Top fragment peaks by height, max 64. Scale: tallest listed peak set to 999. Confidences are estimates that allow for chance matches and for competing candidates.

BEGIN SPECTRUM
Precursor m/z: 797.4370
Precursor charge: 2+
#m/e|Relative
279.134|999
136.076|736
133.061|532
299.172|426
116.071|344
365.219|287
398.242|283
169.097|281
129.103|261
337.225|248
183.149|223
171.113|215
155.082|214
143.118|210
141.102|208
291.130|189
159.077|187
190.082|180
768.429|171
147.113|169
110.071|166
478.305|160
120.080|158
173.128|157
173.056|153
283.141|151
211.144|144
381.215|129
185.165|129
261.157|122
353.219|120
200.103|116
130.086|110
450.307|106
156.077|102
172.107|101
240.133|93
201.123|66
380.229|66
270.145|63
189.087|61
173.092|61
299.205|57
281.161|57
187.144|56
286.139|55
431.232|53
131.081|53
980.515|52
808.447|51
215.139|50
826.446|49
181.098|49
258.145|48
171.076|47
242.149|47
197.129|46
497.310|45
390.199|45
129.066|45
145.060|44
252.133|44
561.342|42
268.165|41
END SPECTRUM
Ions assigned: 133.061 y1+ +N, 190.082 y2+ +G, 291.130 y3+ +T, 768.429 y8+, 200.103 b2+ +QA, 299.172 b3+ +V, 398.242 b4+ +V, 497.310 b5+ +V, 826.446 b9+, 980.515 b11+ +PG, 173.056 y2-NH3+, 281.161 b3-H2O+, 380.229 b4-H2O+, 381.215 b4-NH3+, 172.107 a2+, 252.133 int PGP, 268.165 int GPL, 365.219 int PGPL, 478.305 int PGPLI
Leading candidate: QAVVVNGGTPGPLITGN
How sure: confident, 99%
Calculated mass: 1592.8522 Da | Error: +4.5 ppm | Measured neutral mass: 1592.859 Da | Order not shown by the fragments: Q1-A2, N6-T9, P10-G11, P12-I14

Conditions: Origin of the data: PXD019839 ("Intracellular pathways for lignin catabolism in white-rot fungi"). Organisms in this study: Trametes versicolor and Gelatoporia subvermispora. The study asks whether white-rot fungi (Trametes versicolor and Gelatoporia subvermispora) take up lignin-derived aromatic compounds and route them into central carbon metabolism through intracellular catabolic pathways. Multi-omics, including proteomics of fungal cultures likely grown on poplar, was used. Digestion protease: trypsin. The instrument was Q Exactive.